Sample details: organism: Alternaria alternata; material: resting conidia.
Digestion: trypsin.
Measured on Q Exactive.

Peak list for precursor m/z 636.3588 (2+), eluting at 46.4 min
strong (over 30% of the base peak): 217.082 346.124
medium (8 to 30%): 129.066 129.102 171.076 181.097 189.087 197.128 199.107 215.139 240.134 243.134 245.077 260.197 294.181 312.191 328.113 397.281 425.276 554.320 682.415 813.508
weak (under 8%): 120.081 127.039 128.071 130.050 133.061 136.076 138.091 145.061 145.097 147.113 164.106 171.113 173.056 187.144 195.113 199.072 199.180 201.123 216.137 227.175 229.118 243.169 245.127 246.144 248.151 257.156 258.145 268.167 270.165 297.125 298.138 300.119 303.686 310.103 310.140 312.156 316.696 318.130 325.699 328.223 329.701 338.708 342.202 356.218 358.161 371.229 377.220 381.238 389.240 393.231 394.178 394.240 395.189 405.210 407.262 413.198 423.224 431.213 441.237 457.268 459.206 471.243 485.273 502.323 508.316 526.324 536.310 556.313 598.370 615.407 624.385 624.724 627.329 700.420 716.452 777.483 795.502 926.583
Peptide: TDEIPTLLEKL (99%)
Calculated monoisotopic mass: 1270.7020 Da; Precursor mass error: +0.8 ppm; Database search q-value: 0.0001; From protein: Elongation factor 2 (AA0117_g10212, A0A177DKK1); Location: 293-303; Observed mass: 1270.703 Da; Cleavage: one end was not made by the enzyme
Explained peaks: {"b2": 217.082, "b3": 346.124, "int IPT": 312.191, "y7": 813.508, "a2": 189.087, "int IPT-H2O": 294.181, "int PTLLE": 554.320, "int IPTL": 425.276, "y2": 260.197, "int DE": 245.077, "int EK-H2O": 240.134, "int TL": 215.139, "int PT-H2O": 181.097, "int PT": 199.107, "int EI": 243.134, "b3-H2O": 328.113, "int TL-H2O": 197.128, "int PTLLEK": 682.415, "y3-H2O": 371.229, "y3": 389.240, "a3": 318.130, "y4": 502.323, "b2-H2O": 199.072, "int LL": 227.175, "y5": 615.407, "int LLE": 356.218, "y7-H2O": 795.502, "int EIPT": 441.237, "int PT-CO": 171.113, "int DEI": 358.161, "int EK": 258.145, "int LL-CO": 199.180, "a4": 431.213, "int TLLE": 457.268, "y6": 716.452, "b4": 459.206, "int TL-CO": 187.144, "y2-NH3": 243.169, "int TLL": 328.223, "y8": 926.583}